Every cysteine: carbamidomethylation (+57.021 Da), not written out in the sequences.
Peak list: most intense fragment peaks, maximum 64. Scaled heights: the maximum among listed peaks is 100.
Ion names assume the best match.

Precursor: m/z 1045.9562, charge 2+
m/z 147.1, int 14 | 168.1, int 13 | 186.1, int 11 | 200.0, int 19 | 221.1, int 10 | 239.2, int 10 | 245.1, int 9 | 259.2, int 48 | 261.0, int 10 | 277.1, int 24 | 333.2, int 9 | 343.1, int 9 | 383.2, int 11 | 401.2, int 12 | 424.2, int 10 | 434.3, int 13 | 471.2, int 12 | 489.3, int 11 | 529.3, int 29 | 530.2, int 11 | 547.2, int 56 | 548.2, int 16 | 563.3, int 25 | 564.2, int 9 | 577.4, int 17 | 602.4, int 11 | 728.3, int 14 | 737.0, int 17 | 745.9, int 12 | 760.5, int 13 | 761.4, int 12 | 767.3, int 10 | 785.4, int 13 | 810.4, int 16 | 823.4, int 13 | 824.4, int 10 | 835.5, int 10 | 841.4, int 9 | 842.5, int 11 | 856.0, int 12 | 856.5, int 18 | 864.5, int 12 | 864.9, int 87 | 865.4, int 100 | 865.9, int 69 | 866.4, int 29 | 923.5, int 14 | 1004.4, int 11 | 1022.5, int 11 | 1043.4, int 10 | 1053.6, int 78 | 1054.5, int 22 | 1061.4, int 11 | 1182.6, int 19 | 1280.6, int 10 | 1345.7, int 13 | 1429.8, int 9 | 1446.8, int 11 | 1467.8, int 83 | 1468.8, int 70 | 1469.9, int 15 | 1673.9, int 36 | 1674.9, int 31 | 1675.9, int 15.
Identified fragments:
mz,ion
1053.6,y_9
259.2,a_2
1054.5,y_9 iso1
1182.6,y_10
810.4,y_7-H2O
728.3,b_6-H2O
147.1,y_1
1345.7,y_11
401.2,b_3
1446.8,y_12
383.2,b_3-H2O
Candidate: (ac)-MLNDETYEPQGHEQTEK
Assignment confidence: probable, 90%
Other contenders: none found
Mods: acetylation on the N-terminus | Chemical formula: C87H131N23O35S | Calculated monoisotopic mass: 2089.8899 Da | Precursor error: +3.8 ppm | Cleavages seen: 6 of 16 | Source protein: Alba, DNA/RNA-binding protein (Nmar_0933, A9A2B8)

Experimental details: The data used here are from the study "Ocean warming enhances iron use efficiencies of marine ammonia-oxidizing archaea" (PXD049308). The biological material was derived from Nitrosopumilus maritimus SCM1. Experimental condition: strain: SCM1; material: whole cells; medium: trace metal clean medium with 1 mM ammonia. Peptides were generated by digestion with trypsin. Which instrument? Orbitrap Fusion. Fragment masses are of low resolution, good to about 0.5 m/z.